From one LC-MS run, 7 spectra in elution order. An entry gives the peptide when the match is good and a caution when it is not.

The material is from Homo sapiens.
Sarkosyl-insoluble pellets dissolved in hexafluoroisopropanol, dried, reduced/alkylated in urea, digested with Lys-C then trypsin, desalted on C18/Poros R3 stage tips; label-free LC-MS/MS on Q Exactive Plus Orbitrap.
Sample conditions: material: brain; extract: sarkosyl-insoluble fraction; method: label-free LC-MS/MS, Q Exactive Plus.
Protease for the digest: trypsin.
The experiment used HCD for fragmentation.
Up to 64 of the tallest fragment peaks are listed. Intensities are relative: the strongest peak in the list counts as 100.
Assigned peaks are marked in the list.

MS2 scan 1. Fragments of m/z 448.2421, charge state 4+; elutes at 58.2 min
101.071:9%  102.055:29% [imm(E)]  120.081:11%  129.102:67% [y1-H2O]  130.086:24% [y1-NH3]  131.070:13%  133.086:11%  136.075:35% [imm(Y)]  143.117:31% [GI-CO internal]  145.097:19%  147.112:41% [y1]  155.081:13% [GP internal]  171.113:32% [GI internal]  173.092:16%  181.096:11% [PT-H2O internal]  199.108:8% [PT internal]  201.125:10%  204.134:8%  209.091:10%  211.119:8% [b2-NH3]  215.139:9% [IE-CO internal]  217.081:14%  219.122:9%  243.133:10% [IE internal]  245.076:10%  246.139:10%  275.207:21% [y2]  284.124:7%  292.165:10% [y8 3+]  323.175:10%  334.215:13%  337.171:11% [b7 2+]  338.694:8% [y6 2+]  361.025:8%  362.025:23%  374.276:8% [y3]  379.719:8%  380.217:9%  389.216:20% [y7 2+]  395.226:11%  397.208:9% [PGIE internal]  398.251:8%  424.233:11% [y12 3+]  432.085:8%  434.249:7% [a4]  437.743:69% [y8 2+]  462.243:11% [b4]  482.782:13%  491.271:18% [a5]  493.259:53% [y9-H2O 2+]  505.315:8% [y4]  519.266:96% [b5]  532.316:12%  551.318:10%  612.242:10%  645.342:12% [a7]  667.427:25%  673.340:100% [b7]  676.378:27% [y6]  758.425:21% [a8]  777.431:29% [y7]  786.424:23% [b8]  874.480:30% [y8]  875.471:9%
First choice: ARAYGPGIEPTGNMVKK as its M+1 isotope
P(correct): 99%
Elemental formula: C78H129N23O23S

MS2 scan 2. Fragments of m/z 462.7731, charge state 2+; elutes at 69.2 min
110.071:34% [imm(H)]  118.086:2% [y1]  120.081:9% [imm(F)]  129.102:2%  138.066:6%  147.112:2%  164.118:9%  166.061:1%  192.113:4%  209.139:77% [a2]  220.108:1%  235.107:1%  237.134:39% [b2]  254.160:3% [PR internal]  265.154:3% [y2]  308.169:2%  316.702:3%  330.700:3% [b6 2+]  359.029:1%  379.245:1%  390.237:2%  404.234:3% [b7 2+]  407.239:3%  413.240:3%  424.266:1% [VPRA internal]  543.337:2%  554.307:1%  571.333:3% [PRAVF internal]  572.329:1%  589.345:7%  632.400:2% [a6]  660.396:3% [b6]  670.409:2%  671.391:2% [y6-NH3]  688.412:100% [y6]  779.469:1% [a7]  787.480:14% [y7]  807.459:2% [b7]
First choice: HVPRAVFV
P(correct): 90%
Elemental formula: C44H69N13O9
Mass error: -2.7 ppm

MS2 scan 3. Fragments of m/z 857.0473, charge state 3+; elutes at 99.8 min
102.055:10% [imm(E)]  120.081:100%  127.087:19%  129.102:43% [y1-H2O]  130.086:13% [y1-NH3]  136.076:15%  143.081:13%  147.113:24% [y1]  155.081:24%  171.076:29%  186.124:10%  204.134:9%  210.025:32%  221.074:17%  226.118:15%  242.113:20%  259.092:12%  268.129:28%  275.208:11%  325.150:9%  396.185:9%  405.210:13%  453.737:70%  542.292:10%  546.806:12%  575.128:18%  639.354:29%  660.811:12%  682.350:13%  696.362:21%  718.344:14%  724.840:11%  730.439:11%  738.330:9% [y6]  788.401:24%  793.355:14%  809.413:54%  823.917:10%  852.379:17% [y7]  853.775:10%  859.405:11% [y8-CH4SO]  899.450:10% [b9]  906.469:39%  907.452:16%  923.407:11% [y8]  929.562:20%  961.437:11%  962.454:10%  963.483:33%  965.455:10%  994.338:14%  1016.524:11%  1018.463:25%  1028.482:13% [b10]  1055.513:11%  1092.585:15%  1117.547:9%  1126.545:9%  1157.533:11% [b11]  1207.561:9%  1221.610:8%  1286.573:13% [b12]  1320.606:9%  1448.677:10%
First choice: GLSGERAVEEEEEETANVEM[Oxidation]SEK as its M+1 isotope
P(correct): 90%
Elemental formula: C102H166N28O47S

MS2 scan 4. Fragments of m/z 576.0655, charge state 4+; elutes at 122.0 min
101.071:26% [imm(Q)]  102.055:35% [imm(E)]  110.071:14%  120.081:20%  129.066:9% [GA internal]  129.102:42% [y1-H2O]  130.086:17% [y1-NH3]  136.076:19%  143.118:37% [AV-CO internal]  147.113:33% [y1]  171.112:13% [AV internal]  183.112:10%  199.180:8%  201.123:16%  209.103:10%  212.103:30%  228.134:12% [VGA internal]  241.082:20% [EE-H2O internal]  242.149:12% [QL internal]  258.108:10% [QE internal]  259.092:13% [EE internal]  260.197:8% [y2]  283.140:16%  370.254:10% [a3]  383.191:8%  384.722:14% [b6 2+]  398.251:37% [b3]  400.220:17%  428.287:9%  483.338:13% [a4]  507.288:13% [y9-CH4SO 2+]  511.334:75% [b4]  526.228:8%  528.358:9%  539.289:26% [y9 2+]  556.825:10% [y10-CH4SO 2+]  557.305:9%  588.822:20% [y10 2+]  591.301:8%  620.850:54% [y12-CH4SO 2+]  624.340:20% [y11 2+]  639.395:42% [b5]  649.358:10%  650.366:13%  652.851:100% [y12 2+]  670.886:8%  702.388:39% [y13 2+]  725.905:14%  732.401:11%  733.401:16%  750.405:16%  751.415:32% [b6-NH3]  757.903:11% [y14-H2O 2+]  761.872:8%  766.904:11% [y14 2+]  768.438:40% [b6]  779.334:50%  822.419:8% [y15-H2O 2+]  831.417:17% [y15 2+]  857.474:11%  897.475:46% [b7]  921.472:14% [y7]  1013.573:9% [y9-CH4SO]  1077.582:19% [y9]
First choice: RQLLQEEVGAVGVETM[Oxidation]RQLK as its M+1 isotope
P(correct): 99%
Elemental formula: C97H170N30O32S

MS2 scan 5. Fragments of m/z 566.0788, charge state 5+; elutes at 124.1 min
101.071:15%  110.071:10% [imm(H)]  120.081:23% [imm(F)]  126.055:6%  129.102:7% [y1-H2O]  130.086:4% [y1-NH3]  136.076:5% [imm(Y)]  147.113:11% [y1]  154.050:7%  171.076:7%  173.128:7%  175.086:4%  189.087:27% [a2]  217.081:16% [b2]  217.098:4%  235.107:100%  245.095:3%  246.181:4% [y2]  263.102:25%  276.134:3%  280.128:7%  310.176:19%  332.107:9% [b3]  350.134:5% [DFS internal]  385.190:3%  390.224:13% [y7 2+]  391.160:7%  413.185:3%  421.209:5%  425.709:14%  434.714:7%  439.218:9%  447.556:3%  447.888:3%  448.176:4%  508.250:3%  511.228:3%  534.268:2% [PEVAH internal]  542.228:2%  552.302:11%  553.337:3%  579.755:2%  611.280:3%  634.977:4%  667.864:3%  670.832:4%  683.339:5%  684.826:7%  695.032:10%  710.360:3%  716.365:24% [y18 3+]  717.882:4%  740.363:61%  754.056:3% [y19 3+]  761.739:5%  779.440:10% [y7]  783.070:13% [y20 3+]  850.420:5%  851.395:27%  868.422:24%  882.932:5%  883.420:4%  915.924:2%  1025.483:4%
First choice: SEDFSLPAYM[Oxidation]DRRDHPLPEVAHVK as its M+1 isotope
P(correct): 60%
Also possible: SEDFSLPAYMDRRDHP[Oxidation]LPEVAHVK as its M+1 isotope, probability 15%; SEDFSLP[Oxidation]AYMDRRDHPLPEVAHVK as its M+1 isotope, probability 15%
Localization is not certain.

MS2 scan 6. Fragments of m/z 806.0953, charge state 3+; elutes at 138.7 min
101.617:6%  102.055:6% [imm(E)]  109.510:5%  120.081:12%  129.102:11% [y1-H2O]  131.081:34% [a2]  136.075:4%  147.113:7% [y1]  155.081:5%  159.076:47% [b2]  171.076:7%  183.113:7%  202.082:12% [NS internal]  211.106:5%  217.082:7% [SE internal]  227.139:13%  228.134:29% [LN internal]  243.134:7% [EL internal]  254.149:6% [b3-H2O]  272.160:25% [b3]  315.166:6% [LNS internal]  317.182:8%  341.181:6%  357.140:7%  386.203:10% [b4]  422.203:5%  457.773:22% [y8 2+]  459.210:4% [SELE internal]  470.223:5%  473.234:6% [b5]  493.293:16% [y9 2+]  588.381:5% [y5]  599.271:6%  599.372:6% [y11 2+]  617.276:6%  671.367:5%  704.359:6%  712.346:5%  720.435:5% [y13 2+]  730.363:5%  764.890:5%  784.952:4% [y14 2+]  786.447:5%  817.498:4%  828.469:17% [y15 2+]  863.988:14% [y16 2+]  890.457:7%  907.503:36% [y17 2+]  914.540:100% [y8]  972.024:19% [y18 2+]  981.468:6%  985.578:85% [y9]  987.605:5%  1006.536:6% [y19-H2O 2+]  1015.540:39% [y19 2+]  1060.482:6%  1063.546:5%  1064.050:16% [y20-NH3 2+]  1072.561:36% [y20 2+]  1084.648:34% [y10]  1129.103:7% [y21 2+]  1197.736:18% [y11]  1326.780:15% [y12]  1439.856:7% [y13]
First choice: SALNSESASELELVAPTQARLTK as its M+1 isotope
P(correct): 99%
Elemental formula: C102H175N29O38

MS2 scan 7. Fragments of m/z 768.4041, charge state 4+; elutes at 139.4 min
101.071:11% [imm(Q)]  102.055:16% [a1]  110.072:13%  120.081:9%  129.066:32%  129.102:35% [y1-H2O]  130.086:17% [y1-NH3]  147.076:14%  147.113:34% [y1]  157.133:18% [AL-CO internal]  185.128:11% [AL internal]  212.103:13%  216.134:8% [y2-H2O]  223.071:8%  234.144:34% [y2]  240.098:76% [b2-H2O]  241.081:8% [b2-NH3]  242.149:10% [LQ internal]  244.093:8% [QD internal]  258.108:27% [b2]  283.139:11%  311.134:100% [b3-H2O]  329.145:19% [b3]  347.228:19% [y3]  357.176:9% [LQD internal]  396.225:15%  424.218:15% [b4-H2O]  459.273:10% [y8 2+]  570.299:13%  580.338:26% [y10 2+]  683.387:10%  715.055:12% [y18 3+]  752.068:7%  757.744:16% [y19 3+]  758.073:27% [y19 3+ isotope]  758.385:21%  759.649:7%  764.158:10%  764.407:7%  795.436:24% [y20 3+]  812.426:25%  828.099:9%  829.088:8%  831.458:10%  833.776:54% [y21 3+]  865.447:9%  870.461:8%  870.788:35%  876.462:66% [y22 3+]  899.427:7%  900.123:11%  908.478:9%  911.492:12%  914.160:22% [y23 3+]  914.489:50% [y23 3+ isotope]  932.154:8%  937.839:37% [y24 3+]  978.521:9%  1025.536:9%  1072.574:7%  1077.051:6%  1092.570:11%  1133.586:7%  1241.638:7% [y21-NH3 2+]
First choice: EQALQDLQQQRQLNTDLELRATELSK as its M+2 isotope
P(correct): 60%
Also possible: EQALQDLQQQRQLN[Deamidated]TDLELRATELSK as its M+1 isotope, probability 15%
A deamidated peptide is hard to tell from a heavier isotope of the unmodified one.